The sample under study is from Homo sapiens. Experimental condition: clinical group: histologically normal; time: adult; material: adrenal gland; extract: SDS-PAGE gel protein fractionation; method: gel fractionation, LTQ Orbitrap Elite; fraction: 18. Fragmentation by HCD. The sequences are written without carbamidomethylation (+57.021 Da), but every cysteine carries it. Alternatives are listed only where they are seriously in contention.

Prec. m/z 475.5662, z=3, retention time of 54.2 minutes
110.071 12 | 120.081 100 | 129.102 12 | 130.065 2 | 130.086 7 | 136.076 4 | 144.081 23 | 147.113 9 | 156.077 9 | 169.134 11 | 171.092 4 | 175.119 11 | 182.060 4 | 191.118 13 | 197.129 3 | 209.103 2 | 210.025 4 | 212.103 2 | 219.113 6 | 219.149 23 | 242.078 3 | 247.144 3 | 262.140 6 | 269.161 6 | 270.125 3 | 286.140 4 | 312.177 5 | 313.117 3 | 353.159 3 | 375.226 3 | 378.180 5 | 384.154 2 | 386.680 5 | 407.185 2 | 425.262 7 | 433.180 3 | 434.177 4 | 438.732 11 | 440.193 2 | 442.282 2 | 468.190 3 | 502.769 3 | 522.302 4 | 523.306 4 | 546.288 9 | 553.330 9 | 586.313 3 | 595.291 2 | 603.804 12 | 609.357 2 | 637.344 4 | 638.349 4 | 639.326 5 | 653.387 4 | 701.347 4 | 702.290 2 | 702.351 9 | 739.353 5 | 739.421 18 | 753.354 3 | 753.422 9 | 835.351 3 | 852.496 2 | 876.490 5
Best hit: FADSGAHWQLHR (confidence 99%)
PTMs: none | Chemical formula: C64H89N21O17 | Theoretical neutral mass: 1423.6745 Da | Precursor error: +1.6 ppm | Share of listed intensity explained: 40% | Backbone bonds with an ion: 8 of 11 | Protein match: Steroid 17-alpha-hydroxylase/17,20 lyase (CYP17A1, P05093) | Protein positions: 114-125 | Species: Homo sapiens | Measured neutral mass: 1423.677 Da | Order taken from the database: F1-A2, G5-A6, H7-W8
Fragment assignments: imm H 110.071, imm F 120.081, y1 175.119, a2 191.118, b2 219.113, y2 312.177, internal-SGAH 353.159, y3 425.262, y6++ 438.732, y8++ 502.769, y9++ 546.288, y4 553.330